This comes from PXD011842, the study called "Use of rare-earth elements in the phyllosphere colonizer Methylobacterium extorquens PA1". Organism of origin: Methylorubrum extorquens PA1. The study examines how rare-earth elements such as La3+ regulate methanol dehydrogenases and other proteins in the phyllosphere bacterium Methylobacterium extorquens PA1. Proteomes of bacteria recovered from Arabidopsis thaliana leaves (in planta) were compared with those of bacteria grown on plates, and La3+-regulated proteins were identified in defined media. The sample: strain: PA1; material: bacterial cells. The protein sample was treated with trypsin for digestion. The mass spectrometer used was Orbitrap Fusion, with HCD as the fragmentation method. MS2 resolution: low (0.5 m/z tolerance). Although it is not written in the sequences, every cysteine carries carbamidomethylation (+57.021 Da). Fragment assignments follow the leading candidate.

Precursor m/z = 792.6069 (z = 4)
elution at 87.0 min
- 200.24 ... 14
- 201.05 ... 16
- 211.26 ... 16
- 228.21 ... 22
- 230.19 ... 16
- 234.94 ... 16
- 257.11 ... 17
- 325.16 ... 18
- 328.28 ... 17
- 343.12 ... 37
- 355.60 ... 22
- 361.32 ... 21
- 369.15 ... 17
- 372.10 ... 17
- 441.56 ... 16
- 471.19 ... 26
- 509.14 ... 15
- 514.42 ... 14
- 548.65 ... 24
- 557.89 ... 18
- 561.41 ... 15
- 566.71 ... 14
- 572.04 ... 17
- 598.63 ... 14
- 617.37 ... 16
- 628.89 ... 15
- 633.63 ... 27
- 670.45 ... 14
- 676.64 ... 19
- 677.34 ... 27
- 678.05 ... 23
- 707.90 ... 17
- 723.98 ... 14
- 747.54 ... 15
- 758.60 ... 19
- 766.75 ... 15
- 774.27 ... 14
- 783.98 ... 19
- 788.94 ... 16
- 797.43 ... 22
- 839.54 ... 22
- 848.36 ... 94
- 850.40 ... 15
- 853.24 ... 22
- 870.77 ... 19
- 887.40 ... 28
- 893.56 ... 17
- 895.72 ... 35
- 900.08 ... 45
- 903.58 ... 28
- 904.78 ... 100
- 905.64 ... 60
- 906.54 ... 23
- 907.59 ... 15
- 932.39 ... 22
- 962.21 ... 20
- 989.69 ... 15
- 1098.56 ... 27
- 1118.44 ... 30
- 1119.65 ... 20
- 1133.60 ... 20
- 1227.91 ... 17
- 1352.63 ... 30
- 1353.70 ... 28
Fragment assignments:
ion	m/z
a3	200.24
b3	228.21
b6	471.19
y13^2	797.43
y14^2	848.36
y15-H2O^2	895.72
y15^2	904.78
y17^2	989.69
y9	1118.44
y11	1352.63
y11+i	1353.70
First choice: GAVGADPTMGDGCGILTQIPHGFFSEECSR at M+1 (0.30); or GAVGADPTMGDGCGILTQ[Deamidated]IPHGFFSEECSR (0.05)
Precursor neutral mass: 3166.398 Da (M+1 peak)